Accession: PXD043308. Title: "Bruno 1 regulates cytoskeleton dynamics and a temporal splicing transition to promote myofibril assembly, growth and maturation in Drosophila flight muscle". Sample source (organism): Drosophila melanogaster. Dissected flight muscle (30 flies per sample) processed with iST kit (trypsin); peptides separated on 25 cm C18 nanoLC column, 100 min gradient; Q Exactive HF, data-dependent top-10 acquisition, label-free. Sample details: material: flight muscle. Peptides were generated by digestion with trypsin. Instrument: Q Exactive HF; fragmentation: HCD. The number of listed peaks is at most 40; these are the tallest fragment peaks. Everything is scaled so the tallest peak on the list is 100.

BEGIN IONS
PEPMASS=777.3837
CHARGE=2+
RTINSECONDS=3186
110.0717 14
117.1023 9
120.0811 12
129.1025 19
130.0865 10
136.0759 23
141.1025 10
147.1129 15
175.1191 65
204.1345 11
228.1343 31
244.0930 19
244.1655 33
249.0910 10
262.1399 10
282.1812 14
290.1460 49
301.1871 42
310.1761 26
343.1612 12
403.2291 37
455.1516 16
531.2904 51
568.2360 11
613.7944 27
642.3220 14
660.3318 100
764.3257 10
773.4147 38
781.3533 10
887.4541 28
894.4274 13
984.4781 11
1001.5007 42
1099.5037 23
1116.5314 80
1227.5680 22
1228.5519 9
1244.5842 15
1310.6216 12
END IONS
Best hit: (pyro)-QVVQDNNIEQIDR (confident, 99%)
PTMs: cyclisation to pyroglutamate on the N-terminus; Error: +3.0 ppm; Cleavages seen: 10 of 12; Measured neutral mass: 1552.753 Da
Identified fragments: 175.1191 (y1), 290.1460 (y2), 403.2291 (y3), 531.2904 (y4), 660.3318 (y5), 773.4147 (y6), 887.4541 (y7), 1001.5007 (y8), 1116.5314 (y9), 1244.5842 (y10), 310.1761 (b3), 781.3533 (b7), 894.4274 (b8), 642.3220 (y5-H2O), 984.4781 (y8-NH3), 1099.5037 (y9-NH3), 1227.5680 (y10-NH3), 613.7944 (y10-H2O^2), 764.3257 (b7-NH3), 282.1812 (a3), 228.1343 (VQ internal), 244.0930 (QD internal), 343.1612 (VQD internal)